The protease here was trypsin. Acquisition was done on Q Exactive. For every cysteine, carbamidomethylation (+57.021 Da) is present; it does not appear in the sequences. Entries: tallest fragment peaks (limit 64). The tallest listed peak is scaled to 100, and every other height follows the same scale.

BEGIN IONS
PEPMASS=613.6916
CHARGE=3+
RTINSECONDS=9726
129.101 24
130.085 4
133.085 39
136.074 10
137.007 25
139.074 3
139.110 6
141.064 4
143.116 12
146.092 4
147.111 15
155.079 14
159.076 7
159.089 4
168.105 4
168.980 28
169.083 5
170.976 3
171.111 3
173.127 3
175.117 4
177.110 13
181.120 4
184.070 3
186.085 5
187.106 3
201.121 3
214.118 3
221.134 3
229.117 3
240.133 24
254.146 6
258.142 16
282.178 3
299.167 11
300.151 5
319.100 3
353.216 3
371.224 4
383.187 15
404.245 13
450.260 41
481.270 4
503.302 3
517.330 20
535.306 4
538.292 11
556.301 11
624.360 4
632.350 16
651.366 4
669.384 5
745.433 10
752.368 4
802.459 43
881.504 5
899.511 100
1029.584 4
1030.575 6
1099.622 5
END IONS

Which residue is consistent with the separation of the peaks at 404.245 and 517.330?
The match is leucine or isoleucine (L/I): gap 113.085, residue mass 113.084.

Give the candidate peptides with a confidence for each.
ASVLGQLASLPGLDLGSLK
Confidence in the match: high, 99%

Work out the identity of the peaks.
m/z 129.10: y1-18
m/z 130.09: y1-17
m/z 141.06: b2-18
m/z 143.12: int LG-28
m/z 147.11: y1
m/z 155.08: int PG
m/z 159.08: b2
m/z 171.11: int LG
m/z 173.13: int SL-28
m/z 186.09: int GQ
m/z 187.11: int SV
m/z 201.12: int SL
m/z 229.12: int LD
m/z 240.13: b3-18
m/z 258.14: b3
m/z 299.17: int LGQ
m/z 353.22: b4-18
m/z 371.22: b4
m/z 383.19: int PGLD
m/z 404.25: y4
m/z 450.26: y9^2
m/z 517.33: y5
m/z 538.29: b6-18
m/z 556.30: b6
m/z 632.35: y6
m/z 651.37: b7-18
m/z 669.38: b7
m/z 745.43: y7
m/z 802.46: y8
m/z 881.50: y9-18
m/z 899.51: y9
m/z 1099.62: y11

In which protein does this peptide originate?
Complexin-3 (CPLX3, G7MY72, Macaca mulatta), residues 120 to 138.

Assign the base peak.
mz=899.511; ion=y9; description=the last 9 residues (PGLDLGSLK), charge 1+